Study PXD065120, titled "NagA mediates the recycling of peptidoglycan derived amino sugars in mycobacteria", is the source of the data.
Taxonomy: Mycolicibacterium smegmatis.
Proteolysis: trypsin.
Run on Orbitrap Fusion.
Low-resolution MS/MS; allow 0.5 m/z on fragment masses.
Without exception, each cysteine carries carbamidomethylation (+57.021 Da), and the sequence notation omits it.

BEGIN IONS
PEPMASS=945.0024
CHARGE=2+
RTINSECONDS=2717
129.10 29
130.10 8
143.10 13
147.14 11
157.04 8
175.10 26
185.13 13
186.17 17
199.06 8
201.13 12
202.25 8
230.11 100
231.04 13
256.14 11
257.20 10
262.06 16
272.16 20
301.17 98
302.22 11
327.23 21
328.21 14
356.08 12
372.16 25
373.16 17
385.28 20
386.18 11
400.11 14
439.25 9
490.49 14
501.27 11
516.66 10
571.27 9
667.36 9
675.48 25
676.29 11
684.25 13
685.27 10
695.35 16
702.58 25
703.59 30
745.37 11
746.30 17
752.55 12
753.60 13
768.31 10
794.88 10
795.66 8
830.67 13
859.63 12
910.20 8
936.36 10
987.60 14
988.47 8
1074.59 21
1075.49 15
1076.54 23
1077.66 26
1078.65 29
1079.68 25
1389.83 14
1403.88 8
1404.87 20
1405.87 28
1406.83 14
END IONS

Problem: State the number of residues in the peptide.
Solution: Residues: 19.

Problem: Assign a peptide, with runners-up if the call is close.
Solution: TQAVTSNLSGALAGKVEDK
Conf.: 99%

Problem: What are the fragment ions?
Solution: 129.10 = y(1)-H2O | 147.14 = y(1) | 230.11 = b(2) | 262.06 = y(2) | 301.17 = b(3) | 372.16 = a(4) | 400.11 = b(4) | 490.49 = y(4) | 501.27 = b(5) | 571.27 = b(6)-NH3 | 675.48 = y(6) | 676.29 = y(6)+i | 684.25 = b(7)-H2O | 702.58 = b(7) | 745.37 = y(15)^2 | 746.30 = y(7) | 794.88 = y(16)^2 | 830.67 = y(17)^2 | 859.63 = y(8) | 987.60 = y(10) | 988.47 = y(10)+i | 1074.59 = y(11) | 1075.49 = y(11)+i

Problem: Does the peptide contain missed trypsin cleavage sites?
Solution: The number of missed sites is 1: after K15.

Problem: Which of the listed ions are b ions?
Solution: b2, b3, b4, b5 and b7.